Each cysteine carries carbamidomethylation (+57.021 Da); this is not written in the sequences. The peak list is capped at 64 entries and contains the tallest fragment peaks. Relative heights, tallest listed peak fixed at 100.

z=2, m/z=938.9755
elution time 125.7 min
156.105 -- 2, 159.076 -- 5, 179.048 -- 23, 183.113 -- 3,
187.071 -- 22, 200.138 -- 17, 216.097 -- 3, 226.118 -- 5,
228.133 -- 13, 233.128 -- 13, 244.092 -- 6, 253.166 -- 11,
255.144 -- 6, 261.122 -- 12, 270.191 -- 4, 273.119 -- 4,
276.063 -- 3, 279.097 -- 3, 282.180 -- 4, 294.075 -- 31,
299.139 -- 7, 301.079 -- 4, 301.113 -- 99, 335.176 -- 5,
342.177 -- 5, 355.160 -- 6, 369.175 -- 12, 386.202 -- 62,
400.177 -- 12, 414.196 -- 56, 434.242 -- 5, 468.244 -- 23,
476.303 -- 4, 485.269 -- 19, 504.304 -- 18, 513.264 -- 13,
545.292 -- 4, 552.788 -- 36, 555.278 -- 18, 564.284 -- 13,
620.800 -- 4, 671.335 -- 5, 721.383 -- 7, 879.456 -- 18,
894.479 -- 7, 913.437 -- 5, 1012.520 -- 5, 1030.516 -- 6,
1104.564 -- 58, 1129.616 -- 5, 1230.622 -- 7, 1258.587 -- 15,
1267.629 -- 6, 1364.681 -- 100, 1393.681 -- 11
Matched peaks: 335.18 is y3 +GMK; 434.24 is y4 +V; 721.38 is y7 +STV; 879.46 is y9 +GT; 1104.56 is y11 +PQ; 552.79 is y11++; 1267.63 is y12 +Y; 1364.68 is y13 +P; 187.07 is b2 +GE; 301.11 is b3 +N; 414.20 is b4 +I; 513.26 is b5 +V; 261.12 is y2-NH3; 159.08 is a2; 273.12 is a3; 386.20 is a4; 485.27 is a5; 200.14 is internal-NI-CO; 216.10 is internal-EN-CO; 226.12 is internal-PQ; 228.13 is internal-NI; 244.09 is internal-EN
Sequence: GENIVPYPQGTSTVVGMK
Est. probability: 99%
Elemental formula: C82H133N21O27S; Calculated monoisotopic mass: 1875.9400 Da; Precursor mass error: -1.9 ppm; Bond coverage: 10 of 17; Precursor neutral mass: 1875.936 Da; Cleavage: one end was not made by the enzyme; Order taken from the database: G1-E2, P8-Q9, G10-T11, S12-V14, G16-K18

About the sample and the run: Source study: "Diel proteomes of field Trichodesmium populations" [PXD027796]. Experimental condition: organism: Trichodesmium; material: colonies of mixed morphology; setting: open ocean surface, subtropical Atlantic; extract: SDS protein extract, tryptic digest. Protein digestion was performed with trypsin. Data acquired on Q Exactive HF.